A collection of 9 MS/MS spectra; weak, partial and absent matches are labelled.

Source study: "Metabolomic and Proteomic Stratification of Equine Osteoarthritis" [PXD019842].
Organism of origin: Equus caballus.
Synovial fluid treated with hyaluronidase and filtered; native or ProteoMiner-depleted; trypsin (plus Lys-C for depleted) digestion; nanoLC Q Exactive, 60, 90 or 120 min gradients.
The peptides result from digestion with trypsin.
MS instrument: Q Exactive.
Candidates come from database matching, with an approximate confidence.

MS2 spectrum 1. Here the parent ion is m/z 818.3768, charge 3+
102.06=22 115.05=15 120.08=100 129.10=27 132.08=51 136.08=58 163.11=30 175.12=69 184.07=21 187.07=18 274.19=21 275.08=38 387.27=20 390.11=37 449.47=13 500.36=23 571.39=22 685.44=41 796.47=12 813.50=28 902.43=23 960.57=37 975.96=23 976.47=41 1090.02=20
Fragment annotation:
  175.12 y1 +R
  274.19 y2 +V
  387.27 y3 +I
  500.36 y4 +L
  571.39 y5 +A
  685.44 y6 +N
  813.50 y7 +Q
  960.57 y8 +F
  902.43 y15^2
  975.96 y16^2 +F
  1090.02 y18^2 +DL
  275.08 b2 +NC(+57.02)
  390.11 b3 +D
  796.47 y7-17
  187.07 GE internal
  102.06 imm(E)
  120.08 imm(F)
  136.08 imm(Y)
  976.47 y16^2 isotope
Hits:
* NC(+57.02)DLFEEVGEYDFQNALIVR and a sodium ion in place of a proton (+21.982 Da), position not fixed by the fragments (probable)

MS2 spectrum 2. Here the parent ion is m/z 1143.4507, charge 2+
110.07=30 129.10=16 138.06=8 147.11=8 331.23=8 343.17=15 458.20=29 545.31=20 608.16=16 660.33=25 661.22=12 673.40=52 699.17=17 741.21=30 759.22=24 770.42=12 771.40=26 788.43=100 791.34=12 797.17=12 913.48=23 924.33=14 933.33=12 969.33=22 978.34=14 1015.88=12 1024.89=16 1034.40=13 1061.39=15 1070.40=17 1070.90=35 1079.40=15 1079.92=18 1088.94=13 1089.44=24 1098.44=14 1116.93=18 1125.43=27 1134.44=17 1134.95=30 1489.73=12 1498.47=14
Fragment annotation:
  147.11 y1 +K
  331.23 y3 +LA
  673.40 y6 +RAD
  788.43 y7 +D
  1489.73 y13
  797.17 b6
  1498.47 b12
  978.34 b16^2
  1070.40 b18^2 +LA
  129.10 y1-18
  770.42 y7-18
  771.40 y7-17
  969.33 b16-18^2
  1061.39 b18-18^2
  1134.44 precursor-18^2
  1134.95 precursor-17^2
  343.17 DRA internal
  458.20 ADDR internal
  110.07 imm(H)
  1070.90 b18^2 isotope
Hits:
* EC(+57.02)C(+57.02)HGDLLEC(+57.02)ADDRADLAK plus a calcium ion in place of two protons (+37.947 Da), site not determined (uncertain)

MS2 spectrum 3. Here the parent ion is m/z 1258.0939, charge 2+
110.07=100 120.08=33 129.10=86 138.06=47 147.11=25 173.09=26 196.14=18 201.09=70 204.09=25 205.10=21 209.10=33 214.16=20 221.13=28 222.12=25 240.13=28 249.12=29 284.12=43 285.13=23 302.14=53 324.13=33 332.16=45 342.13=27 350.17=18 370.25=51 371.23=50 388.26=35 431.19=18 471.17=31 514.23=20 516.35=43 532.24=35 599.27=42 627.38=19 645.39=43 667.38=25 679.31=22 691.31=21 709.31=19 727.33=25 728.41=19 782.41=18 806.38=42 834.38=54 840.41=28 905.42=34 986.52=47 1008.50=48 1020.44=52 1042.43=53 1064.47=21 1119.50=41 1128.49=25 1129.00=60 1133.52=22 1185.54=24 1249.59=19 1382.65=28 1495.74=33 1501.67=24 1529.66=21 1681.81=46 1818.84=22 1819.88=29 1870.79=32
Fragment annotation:
  147.11 y1 +K
  388.26 y3 +QI
  516.35 y4 +K
  645.39 y5 +E
  782.41 y6 +D(+21.98)
  1008.50 y8 +PE
  1382.65 y11 +C(+57.02)TL
  1495.74 y12 +I
  1681.81 y14 +AD
  201.09 b2 +AE
  302.14 b3 +T
  834.38 b7
  905.42 b8 +A
  1020.44 b9 +D
  1133.52 b10 +I
  1870.79 b16
  1064.47 b18^2 +EK
  1128.49 b19^2 +Q
  129.10 y1-18
  370.25 y3-18
  371.23 y3-17
  627.38 y5-18
  284.12 b3-18
  431.19 b4-18
  532.24 b5-18
  679.31 b6-18
  1119.50 b19-18^2
  173.09 a2
  806.38 a7
  1249.59 precursor-17^2
  209.10 HA internal
  221.13 TF-28 internal
  249.12 TF internal
  285.13 FH internal
  324.13 HAD internal
  332.16 TFT-18 internal
  350.17 TFT internal
  110.07 imm(H)
  120.08 imm(F)
  1129.00 b19^2 isotope
Hits:
* AETFTFHADIC(+57.02)TLPEDEKQIK with a sodium ion in place of a proton (+21.982 Da) (unlocalised) (probable)

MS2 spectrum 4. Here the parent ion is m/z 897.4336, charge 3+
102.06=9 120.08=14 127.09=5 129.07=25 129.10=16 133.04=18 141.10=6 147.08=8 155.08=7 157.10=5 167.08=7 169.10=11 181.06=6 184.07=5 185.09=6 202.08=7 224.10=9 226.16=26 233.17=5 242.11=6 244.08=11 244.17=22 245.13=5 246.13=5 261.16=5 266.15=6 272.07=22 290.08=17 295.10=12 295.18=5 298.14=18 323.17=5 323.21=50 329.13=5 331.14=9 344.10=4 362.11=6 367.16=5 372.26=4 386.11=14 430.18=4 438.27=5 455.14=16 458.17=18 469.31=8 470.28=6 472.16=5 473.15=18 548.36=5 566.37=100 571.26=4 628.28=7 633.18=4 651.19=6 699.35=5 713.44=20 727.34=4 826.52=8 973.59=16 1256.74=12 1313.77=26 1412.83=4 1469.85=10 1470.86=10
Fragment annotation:
  244.17 y2 +PK
  372.26 y3 +K
  469.31 y4 +P
  566.37 y5 +P
  713.44 y6 +F
  826.52 y7 +I
  973.59 y8 +F
  1256.74 y11 +PSV
  1313.77 y12 +G
  1412.83 y13 +V
  1469.85 y14 +G
  290.08 b2 +EC(+57.02)
  651.19 b5 +NSC(+57.02)
  129.10 y1-18
  226.16 y2-18
  272.07 b2-18
  386.11 b3-18
  473.15 b4-18
  633.18 b5-18
  102.06 a1
  127.09 GP-28 internal
  141.10 PA-28 internal
  155.08 GP internal
  157.10 GV internal
  167.08 PS-18 internal
  169.10 PA internal
  184.07 NS-18 internal
  185.09 PS internal
  202.08 NS internal
  224.10 GPS-18 internal
  233.17 FI-28 internal
  242.11 GPS internal
  245.13 FP internal
  261.16 FI internal
  298.14 PAE internal
  323.21 PPK internal
  329.13 C(+57.02)PA internal
  331.14 C(+57.02)LG internal
  344.10 C(+57.02)NS-18 internal
  362.11 C(+57.02)NS internal
  458.17 C(+57.02)PAE internal
  470.28 FPPK internal
  571.26 PAEC(+57.02)L internal
  628.28 PAEC(+57.02)LG internal
  120.08 imm(F)
  133.04 imm(C(cam))
  1470.86 y14 isotope
Hits:
* EC(+57.02)NSC(+57.02)PAEC(+57.02)LGVGPSVFIFPPKPK (favoured)

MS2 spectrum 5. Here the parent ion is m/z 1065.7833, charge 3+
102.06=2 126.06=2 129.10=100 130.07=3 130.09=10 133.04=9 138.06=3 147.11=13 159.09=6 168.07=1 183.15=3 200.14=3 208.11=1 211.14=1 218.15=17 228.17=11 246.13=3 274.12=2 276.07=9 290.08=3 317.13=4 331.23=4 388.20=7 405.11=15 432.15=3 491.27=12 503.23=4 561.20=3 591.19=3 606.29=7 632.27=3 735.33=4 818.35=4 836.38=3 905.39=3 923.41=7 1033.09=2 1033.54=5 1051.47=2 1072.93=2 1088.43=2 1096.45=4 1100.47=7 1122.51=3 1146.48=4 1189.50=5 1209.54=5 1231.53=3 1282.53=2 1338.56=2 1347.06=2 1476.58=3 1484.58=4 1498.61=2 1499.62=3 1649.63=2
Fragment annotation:
  147.11 y1 +K
  218.15 y2 +A
  331.23 y3 +I
  491.27 y4 +C(+57.02)
  606.29 y5 +D
  735.33 y6 +E
  836.38 y7 +T
  923.41 y8 +S
  1051.47 y9 +Q
  1122.51 y10 +A
  1209.54 y11 +S
  1498.61 y13 +C(+57.02)E
  1649.63 y14 +E(+21.98)
  1096.45 y20^2
  1189.50 y22^2 +SV
  1282.53 y23^2 +W
  1347.06 y24^2 +E
  1484.58 y26^2 +C(+57.02)D
  228.17 b2 +VK
  388.20 b3 +C(+57.02)
  503.23 b4 +D
  632.27 b5 +E
  818.35 b6 +W
  905.39 b7 +S
  1072.93 b19^2
  129.10 y1-18
  130.09 y1-17
  200.14 y2-18
  1338.56 y24-17^2
  211.14 b2-17
  1100.47 b9-18
  274.12 WS internal
  276.07 C(+57.02)D internal
  290.08 C(+57.02)E internal
  405.11 C(+57.02)DE internal
  591.19 C(+57.02)DEW internal
  102.06 imm(E)
  133.04 imm(C(cam))
  159.09 imm(W)
  1499.62 y13 isotope
Hits:
* VKC(+57.02)DEWSVNSGGNIEC(+57.02)ESAQSTEDC(+57.02)IAK + a sodium ion in place of a proton (+21.982 Da) (site open) (probable)

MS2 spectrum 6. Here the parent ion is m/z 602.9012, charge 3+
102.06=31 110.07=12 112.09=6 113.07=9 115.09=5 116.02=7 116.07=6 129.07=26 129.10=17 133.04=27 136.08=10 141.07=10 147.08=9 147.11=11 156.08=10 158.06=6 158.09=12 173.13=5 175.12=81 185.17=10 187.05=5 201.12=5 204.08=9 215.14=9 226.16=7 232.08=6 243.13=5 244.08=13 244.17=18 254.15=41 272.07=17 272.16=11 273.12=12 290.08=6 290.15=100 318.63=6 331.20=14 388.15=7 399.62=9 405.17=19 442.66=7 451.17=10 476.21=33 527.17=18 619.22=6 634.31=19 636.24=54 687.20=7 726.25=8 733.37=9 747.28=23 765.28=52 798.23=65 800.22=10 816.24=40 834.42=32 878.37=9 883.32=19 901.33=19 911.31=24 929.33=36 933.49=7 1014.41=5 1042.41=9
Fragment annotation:
  175.12 y1 +R
  290.15 y2 +D
  405.17 y3 +D
  476.21 y4 +A
  636.24 y5 +C(+57.02)
  318.63 y5^2
  765.28 y6 +E
  878.37 y7 +L
  290.08 b2 +EC(+57.02)
  816.24 b6
  929.33 b7 +L
  1042.41 b8 +L
  158.09 y1-17
  273.12 y2-17
  388.15 y3-17
  619.22 y5-17
  747.28 y6-18
  272.07 b2-18
  798.23 b6-18
  399.62 b6-18^2
  911.31 b7-18
  102.06 a1
  901.33 a7
  1014.41 a8
  204.08 C(+57.02)A-28 internal
  215.14 LE-28 internal
  232.08 C(+57.02)A internal
  243.13 LE internal
  527.17 C(+57.02)H(+57.02)GD internal
  110.07 imm(H)
  112.09 imm(R-17)
  133.04 imm(C(cam))
Hits:
* EC(+57.02)C(+57.02)H(+57.02)GDLLEC(+57.02)ADDR (uncertain)
* EC(+57.02)C(+57.02)HGD(+57.02)LLEC(+57.02)ADDR (outside chance)
Same sequence; the site is what is uncertain.

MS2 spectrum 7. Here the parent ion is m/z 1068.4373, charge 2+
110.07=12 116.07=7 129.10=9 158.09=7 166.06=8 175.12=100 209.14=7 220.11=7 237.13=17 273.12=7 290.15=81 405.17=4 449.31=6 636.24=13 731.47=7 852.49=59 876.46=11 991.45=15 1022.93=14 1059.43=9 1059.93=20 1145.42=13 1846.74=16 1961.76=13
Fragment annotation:
  175.12 y1 +R
  290.15 y2 +D
  405.17 y3 +D
  636.24 y5 +C(+57.02)A
  991.45 y8 +LLE
  237.13 b2 +VH
  1145.42 b9
  1846.74 b15
  1961.76 b16 +D
  158.09 y1-17
  273.12 y2-17
  209.14 a2
  1059.43 precursor-18^2
  1059.93 precursor-17^2
  110.07 imm(H)
Hits:
* VHKEC(+57.02)C(+57.02)HGDLLEC(+57.02)ADDR with a sodium ion in place of a proton (+21.982 Da) (unlocalised) (uncertain)

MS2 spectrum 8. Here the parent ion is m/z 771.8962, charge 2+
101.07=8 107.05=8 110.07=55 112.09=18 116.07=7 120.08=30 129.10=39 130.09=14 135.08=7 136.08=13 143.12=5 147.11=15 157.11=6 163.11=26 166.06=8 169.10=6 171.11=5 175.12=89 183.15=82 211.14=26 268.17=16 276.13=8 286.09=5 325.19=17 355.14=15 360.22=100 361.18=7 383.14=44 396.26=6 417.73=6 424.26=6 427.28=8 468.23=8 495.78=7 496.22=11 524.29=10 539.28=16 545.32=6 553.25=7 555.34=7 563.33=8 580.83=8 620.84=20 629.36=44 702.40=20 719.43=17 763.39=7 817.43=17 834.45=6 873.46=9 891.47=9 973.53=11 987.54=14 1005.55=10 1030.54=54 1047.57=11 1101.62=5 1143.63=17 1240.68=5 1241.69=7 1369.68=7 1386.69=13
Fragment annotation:
  175.12 y1 +R
  719.43 y5
  834.45 y6 +D
  495.78 y8^2 +GV
  1047.57 y9 +G
  524.29 y9^2
  580.83 y10^2 +L
  629.36 y11^2 +P
  286.09 b3 +C(+39.99)AA
  383.14 b4 +P
  496.22 b5 +L
  553.25 b6 +G
  157.11 y1-18
  427.28 y3-17
  555.34 y4-17
  702.40 y5-17
  817.43 y6-17
  973.53 y8-17
  1030.54 y9-17
  1143.63 y10-17
  1240.68 y11-17
  620.84 y11-17^2
  355.14 a4
  468.23 a5
  143.12 LG-28 internal
  169.10 AP internal
  171.11 LG internal
  183.15 PL-28 internal
  211.14 PL internal
  268.17 PLG internal
  276.13 FQ internal
  325.19 PLGG internal
  424.26 PLGGV internal
  539.28 PLGGVD internal
  545.32 FQLR internal
  101.07 imm(Q)
  112.09 imm(R-17)
  120.08 imm(F)
  1241.69 y11-17 isotope
Hits:
* C(+39.99)AAPLGGVDFQLRR (favoured)

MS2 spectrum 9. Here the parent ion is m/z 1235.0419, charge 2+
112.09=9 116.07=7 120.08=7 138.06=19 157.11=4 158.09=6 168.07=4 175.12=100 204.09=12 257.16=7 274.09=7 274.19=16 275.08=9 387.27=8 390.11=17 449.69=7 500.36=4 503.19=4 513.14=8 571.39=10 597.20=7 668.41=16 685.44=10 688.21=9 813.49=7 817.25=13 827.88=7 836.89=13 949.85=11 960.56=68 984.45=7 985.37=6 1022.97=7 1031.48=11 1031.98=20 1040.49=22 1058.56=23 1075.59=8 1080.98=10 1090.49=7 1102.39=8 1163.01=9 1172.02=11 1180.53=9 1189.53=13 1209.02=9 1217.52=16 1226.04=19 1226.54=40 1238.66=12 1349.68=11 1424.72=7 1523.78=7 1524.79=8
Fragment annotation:
  175.12 y1 +R
  274.19 y2 +V
  387.27 y3 +I
  500.36 y4 +L
  571.39 y5 +A
  685.44 y6 +N
  813.49 y7 +Q
  960.56 y8 +F
  1075.59 y9 +D
  1238.66 y10 +Y
  1424.72 y12 +GE
  1523.78 y13 +V
  1040.49 y17^2
  275.08 b2 +NC(+57.02)
  390.11 b3 +D
  503.19 b4 +L
  817.25 b6 +FE(+37.95)
  1102.39 b9 +EVG
  157.11 y1-18
  158.09 y1-17
  257.16 y2-17
  668.41 y6-17
  1058.56 y9-17
  1349.68 y11-18
  1031.48 y17-18^2
  1031.98 y17-17^2
  1226.04 precursor-18^2
  1226.54 precursor-17^2
  112.09 imm(R-17)
  120.08 imm(F)
  1524.79 y13 isotope
Hits:
* NC(+57.02)DLFEEVGEYDFQNALIVR with a calcium ion in place of two protons (+37.947 Da); the site is not settled (probable)